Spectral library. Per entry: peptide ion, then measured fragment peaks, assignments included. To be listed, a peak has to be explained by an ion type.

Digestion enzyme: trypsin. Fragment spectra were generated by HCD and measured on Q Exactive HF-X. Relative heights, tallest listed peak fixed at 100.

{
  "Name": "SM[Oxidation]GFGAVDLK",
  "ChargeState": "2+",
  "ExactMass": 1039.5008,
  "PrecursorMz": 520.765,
  "peak_list": [[120.0825,51,"imm(F)"],[129.1040,67,"y1-H2O"],[130.0880,43,"y1-NH3"],[147.1146,89,"y1"],[171.0787,48,"b2-CH4SO"],[235.0775,48,"b2"],[260.2001,61,"y2"],[262.1208,17,"internal-GFG"],[292.1002,22,"b3"],[375.2289,27,"y3"],[602.3600,47,"y6"],[749.4285,19,"y7"],[806.4512,100,"y8"]]
}
Match confidence: firm, 99%

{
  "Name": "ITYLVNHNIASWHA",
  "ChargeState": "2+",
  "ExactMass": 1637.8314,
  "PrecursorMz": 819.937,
  "peak_list": [[110.0729,100,"imm(H)"],[136.0775,35,"imm(Y)"],[159.0935,22,"imm(W)"],[185.1671,11,"internal-LV-CO"],[187.1465,12,"a2"],[197.1312,10,"b2-H2O"],[209.1055,10,"y2-H2O"],[213.1617,10,"internal-LV"],[215.1419,18,"b2"],[227.1168,91,"y2"],[249.1620,9,"internal-YL-CO"],[265.1224,9,"internal-TY"],[277.1582,9,"internal-YL"],[324.1502,8,"internal-WH"],[360.1967,49,"b3-H2O"],[378.2071,36,"b3"],[413.1976,12,"y3"],[463.2968,11,"a4"],[477.2779,9,"internal-TYLV"],[491.2905,15,"b4"],[500.2302,14,"y4"],[571.2687,16,"y5"],[574.7899,8,"y10^2"],[631.3303,12,"y11^2"],[712.8641,16,"y12^2"],[763.3921,16,"y13^2"],[798.3978,12,"y7"],[810.9221,8,"precursor-H2O^2"],[811.4203,16,"precursor-NH3^2"],[841.4624,7,"b7"],[935.4572,17,"y8"],[955.5068,11,"b8"],[1049.5028,32,"y9"],[1068.6038,12,"b9"],[1139.6346,12,"b10"],[1148.5706,18,"y10"],[1208.6451,9,"b11-H2O"],[1209.6523,10,"b11-NH3"],[1226.6658,7,"b11"],[1261.6472,8,"y11"],[1394.7500,10,"b12-H2O"],[1395.7288,12,"b12-NH3"],[1412.7373,7,"b12"],[1413.7505,8,"b12 13C"]]
}
Match confidence: firm, 99%

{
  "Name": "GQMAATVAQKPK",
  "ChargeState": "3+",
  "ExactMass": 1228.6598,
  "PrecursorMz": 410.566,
  "peak_list": [[101.0725,17,"imm(Q)"],[104.0544,27,"imm(M)"],[129.1039,77,"y1-H2O"],[130.0879,19,"y1-NH3"],[147.1145,29,"y1"],[158.0944,13,"a2"],[169.0629,73,"b2-NH3"],[186.0897,100,"b2"],[226.1216,25,"internal-AAT-H2O"],[226.1580,17,"y2-H2O"],[244.1336,17,"internal-AAT"],[244.1684,37,"y2"],[274.1250,19,"internal-MAA"],[328.2023,10,"internal-AQK"],[335.7209,10,"y6^2"],[372.2649,11,"y3"],[386.2450,21,"y7^2"],[412.7582,12,"y8-H2O^2"],[421.7636,22,"y8^2"],[457.2818,22,"y9^2"],[500.3297,21,"y4"],[522.8051,17,"y10^2"],[571.3635,85,"y5"],[670.4330,42,"y6"],[771.4827,33,"y7"],[842.5270,23,"y8"]]
}
Match confidence: firm, 99%

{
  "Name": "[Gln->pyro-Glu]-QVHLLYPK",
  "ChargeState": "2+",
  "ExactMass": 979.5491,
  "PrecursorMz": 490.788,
  "peak_list": [[110.0729,38,"imm(H)"],[129.1040,41,"y1-H2O"],[130.0880,13,"y1-NH3"],[136.0774,35,"imm(Y)"],[147.1147,37,"y1"],[183.1148,9,"a2"],[226.1578,22,"y2-H2O"],[244.1685,100,"y2"],[320.1752,14,"a3"],[348.1672,62,"b3"],[385.7368,28,"y6^2"],[407.2330,22,"y3"],[433.2605,20,"a4"],[461.2560,68,"b4"],[520.3207,13,"y4"],[546.3505,9,"a5"],[574.3421,66,"b5"],[633.4061,20,"y5"],[709.4146,6,"a6"],[737.4058,20,"b6"]]
}
Match confidence: firm, 99%

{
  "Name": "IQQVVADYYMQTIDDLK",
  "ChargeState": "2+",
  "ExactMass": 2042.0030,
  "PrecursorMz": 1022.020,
  "peak_list": [[101.0727,18,"imm(Q)"],[129.1044,15,"y1-H2O"],[136.0774,15,"imm(Y)"],[147.1147,20,"y1"],[225.1261,16,"b2-NH3"],[242.1530,88,"b2"],[260.1999,14,"y2"],[353.1852,10,"b3-NH3"],[356.1972,13,"internal-QQV"],[370.2130,100,"b3"],[441.2896,10,"a4"],[455.2678,10,"internal-QQVV"],[469.2836,48,"b4"],[490.2563,16,"y4"],[568.3554,13,"b5"],[603.3468,11,"y5"],[704.3975,21,"y6"],[832.4550,14,"y7"],[963.4942,23,"y8"],[1126.5590,28,"y9"],[1289.6265,25,"y10"],[1404.6515,34,"y11"],[1475.6903,62,"y12"],[1574.7595,50,"y13"],[1673.8281,16,"y14"]]
}
Match confidence: firm, 99%